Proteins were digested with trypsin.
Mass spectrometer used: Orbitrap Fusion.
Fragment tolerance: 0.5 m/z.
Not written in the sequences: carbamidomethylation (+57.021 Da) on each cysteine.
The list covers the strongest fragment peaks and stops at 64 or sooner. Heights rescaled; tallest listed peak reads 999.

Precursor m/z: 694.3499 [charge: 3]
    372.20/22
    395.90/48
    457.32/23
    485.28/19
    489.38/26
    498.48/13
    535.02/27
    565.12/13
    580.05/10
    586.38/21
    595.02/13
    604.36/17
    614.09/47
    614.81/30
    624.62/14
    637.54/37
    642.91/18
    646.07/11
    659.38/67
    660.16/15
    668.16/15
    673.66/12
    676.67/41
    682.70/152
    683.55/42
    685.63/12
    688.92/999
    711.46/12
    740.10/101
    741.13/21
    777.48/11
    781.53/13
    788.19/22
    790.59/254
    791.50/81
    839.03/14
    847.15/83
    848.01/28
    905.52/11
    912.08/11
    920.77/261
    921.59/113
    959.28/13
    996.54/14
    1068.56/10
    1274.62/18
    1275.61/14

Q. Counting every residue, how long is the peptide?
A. Residues: 17.

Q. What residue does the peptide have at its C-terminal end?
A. Lysine [K].

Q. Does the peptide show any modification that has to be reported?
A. No, none to report.

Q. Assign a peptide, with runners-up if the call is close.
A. QIFITGHSEYDWDTLKK (0.99)

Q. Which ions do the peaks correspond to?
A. 920.77 = y15++ | 790.59 = y6 or y13++ | 740.10 = y12++ | 847.15 = y14++ | 395.90 = y6++ | 614.09 = y15+++ | 637.54 = b11-H2O++ | 535.02 = y8++ | 489.38 = y4 | 372.20 = b3-NH3

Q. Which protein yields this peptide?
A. Homoserine O-acetyltransferase (metA, A0A6N3E5W5), residues 229 to 245; the same sequence is also encoded elsewhere (other genes: 1).

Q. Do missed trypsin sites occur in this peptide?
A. 1 altogether: after K16.

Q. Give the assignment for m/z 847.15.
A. Ion y14++ is the peak at m/z 847.15: the last 14 residues (ITGHSEYDWDTLKK), charge 2+.

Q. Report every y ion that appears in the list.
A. y4, y6, y8, y12, y14 and y15.